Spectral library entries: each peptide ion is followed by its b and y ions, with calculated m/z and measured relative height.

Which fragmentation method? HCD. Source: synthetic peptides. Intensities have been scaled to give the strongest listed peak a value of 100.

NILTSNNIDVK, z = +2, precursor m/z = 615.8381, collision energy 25
147.113(5%) y1
228.134(71%) b2
246.181(6%) y2
341.218(26%) b3
361.208(6%) y3
395.209(1%) y7^2+
442.266(6%) b4
445.733(1%) y8^2+
474.292(2%) y4
502.275(8%) y9^2+
529.298(1%) b5
558.817(2%) y10^2+
588.335(2%) y5
643.341(1%) b6
702.378(6%) y6
757.384(1%) b7
789.410(26%) y7
870.468(1%) b8
890.458(67%) y8
1003.542(100%) y9
1084.563(1%) b10
1116.626(1%) y10

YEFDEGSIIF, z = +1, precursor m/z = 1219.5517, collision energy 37
166.086(2%) y1
279.170(4%) y2
293.113(100%) b2
440.182(10%) b3
555.209(14%) b4
684.251(2%) b5
741.273(1%) b6
828.305(1%) b7

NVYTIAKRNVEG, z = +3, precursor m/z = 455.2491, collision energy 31
214.119(21%) b2
387.217(35%) y7^2+
443.759(35%) y8^2+
494.283(100%) y9^2+
574.294(21%) y5
575.814(79%) y10^2+
702.389(33%) y6
773.426(91%) y7
886.510(35%) y8
987.558(26%) y9

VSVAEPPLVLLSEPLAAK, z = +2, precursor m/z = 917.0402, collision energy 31
147.113(4%) y1
187.108(4%) b2
218.150(4%) y2
289.187(5%) y3
499.324(35%) y5
583.309(42%) b6
625.890(6%) y12^2+
628.366(8%) y6
680.361(4%) b7
715.398(15%) y7
828.483(18%) y8
892.514(5%) b9
941.567(23%) y9
1005.598(4%) b10
1040.635(10%) y10
1250.772(100%) y12

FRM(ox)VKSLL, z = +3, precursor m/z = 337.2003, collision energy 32
132.102(100%) y1
152.592(2%) b2^2+
226.110(9%) b3^2+
304.177(49%) b2
339.691(5%) b5^2+
383.207(19%) b6^2+
439.749(2%) b7^2+
451.212(31%) b3
460.313(6%) y4
550.281(31%) b4
678.376(21%) b5
765.408(8%) b6

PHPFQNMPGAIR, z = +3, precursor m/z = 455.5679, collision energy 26
175.119(4%) y1
235.119(6%) b2
257.161(21%) y5^2+
288.203(1%) y2
304.153(5%) b5^2+
359.240(1%) y3
361.174(15%) b6^2+
416.262(11%) y4
426.695(3%) b7^2+
479.240(2%) b4
513.314(100%) y5
565.792(1%) y10^2+
607.299(9%) b5
644.355(3%) y6
721.342(38%) b6
758.398(3%) y7
852.382(4%) b7

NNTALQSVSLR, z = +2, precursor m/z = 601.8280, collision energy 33
175.119(29%) y1
229.093(71%) b2
288.203(7%) y2
330.141(24%) b3
345.201(1%) y6^2+
375.235(29%) y3
401.178(12%) b4
401.743(1%) y7^2+
437.261(1%) y8^2+
474.303(15%) y4
514.262(4%) b5
561.336(68%) y5
642.321(1%) b6
689.394(100%) y6
802.478(99%) y7
873.515(94%) y8
974.563(59%) y9
1088.606(1%) y10

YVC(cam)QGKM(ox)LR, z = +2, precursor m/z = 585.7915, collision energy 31
175.119(10%) y1
263.139(31%) b2
288.203(7%) y2
374.710(2%) y6^2+
423.170(14%) b3
435.238(9%) y3
454.726(100%) y7^2+
504.260(38%) y8^2+
551.228(1%) b4
563.333(6%) y4
608.250(1%) b5
620.355(45%) y5
748.413(33%) y6
883.380(1%) b7
908.444(86%) y7
1007.513(2%) y8

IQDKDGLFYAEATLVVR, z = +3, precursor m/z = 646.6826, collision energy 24
175.119(15%) y1
242.150(28%) b2
274.187(16%) y2
373.256(39%) y3
429.756(9%) y8^2+
459.240(21%) b8^2+
486.340(31%) y4
511.287(20%) y9^2+
540.772(43%) b9^2+
576.290(36%) b10^2+
584.822(4%) y10^2+
587.388(85%) y5
600.299(4%) b5
640.812(46%) b11^2+
657.320(4%) b6
658.425(100%) y6
676.330(31%) b12^2+
726.854(8%) b13^2+
770.404(29%) b7
783.396(10%) b14^2+
787.467(98%) y7
848.949(38%) y15^2+
858.504(82%) y8
912.978(21%) y16^2+
917.473(56%) b8
1021.568(22%) y9
1080.536(17%) b9
1151.573(6%) b10

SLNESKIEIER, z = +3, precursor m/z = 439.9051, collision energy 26
175.119(2%) y1
201.123(12%) b2
209.126(1%) y3^2+
273.648(1%) y4^2+
304.162(2%) y2
315.166(1%) b3
330.190(1%) y5^2+
394.237(1%) y6^2+
417.246(5%) y3
437.753(11%) y7^2+
444.209(1%) b4
502.275(8%) y8^2+
507.777(1%) b9^2+
531.241(1%) b5
546.288(10%) y4
559.296(100%) y9^2+
572.298(1%) b10^2+
615.838(4%) y10^2+
659.372(11%) y5
772.420(1%) b7
787.467(3%) y6
874.499(6%) y7
901.463(1%) b8
1003.542(1%) y8

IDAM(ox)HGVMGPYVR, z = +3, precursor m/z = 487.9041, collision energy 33
175.119(25%) y1
229.118(30%) b2
267.655(12%) y4^2+
274.187(6%) y2
292.628(1%) b5^2+
296.166(3%) y5^2+
300.155(4%) b3
321.139(2%) b6^2+
370.673(1%) b7^2+
436.194(1%) b8^2+
437.251(13%) y3
508.261(27%) y9^2+
534.303(26%) y4
581.778(17%) y10^2+
591.325(65%) y5
617.297(32%) y11^2+
641.271(3%) b6
674.810(100%) y12^2+
722.365(24%) y6
740.340(4%) b7
821.434(7%) y7
871.380(1%) b8
878.455(25%) y8
928.402(2%) b9
1015.514(7%) y9
1162.550(1%) y10

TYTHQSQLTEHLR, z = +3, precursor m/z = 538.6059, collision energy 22
175.119(1%) y1
213.135(3%) y3^2+
265.118(12%) b2
277.656(1%) y4^2+
288.203(4%) y2
328.180(10%) y5^2+
366.166(1%) b3
384.722(5%) y6^2+
423.691(9%) b7^2+
425.262(9%) y3
480.233(8%) b8^2+
492.267(6%) y8^2+
503.225(2%) b4
530.757(5%) b9^2+
554.305(15%) y4
556.296(7%) y9^2+
595.278(1%) b10^2+
624.826(25%) y10^2+
631.283(3%) b5
655.352(25%) y5
663.807(3%) b11^2+
675.350(100%) y11^2+
718.315(1%) b6
720.349(3%) b12^2+
756.881(7%) y12^2+
768.436(8%) y6
846.374(12%) b7
959.458(5%) b8
983.527(1%) y8
1060.506(1%) b9
1111.585(1%) y9

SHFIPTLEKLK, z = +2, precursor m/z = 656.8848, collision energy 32
147.113(11%) y1
225.098(100%) b2
260.197(7%) y2
372.167(100%) b3
388.292(10%) y3
414.763(1%) y7^2+
485.251(22%) b4
517.334(5%) y4
583.832(2%) b10^2+
613.369(6%) y10^2+
731.466(2%) y6
796.435(2%) b7
828.519(75%) y7
925.478(4%) b8
941.603(23%) y8
1053.573(2%) b9
1088.671(35%) y9

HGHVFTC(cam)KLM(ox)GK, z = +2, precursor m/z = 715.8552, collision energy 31
195.088(100%) b2
204.134(15%) y2
332.147(28%) b3
351.170(16%) y3
431.215(35%) b4
464.254(13%) y4
540.774(12%) b9^2+
614.292(15%) b10^2+
618.815(56%) y10^2+
647.326(45%) y11^2+
853.427(16%) y7
967.457(15%) b8
1000.495(60%) y8
1099.564(26%) y9
1236.623(19%) y10
1293.644(11%) y11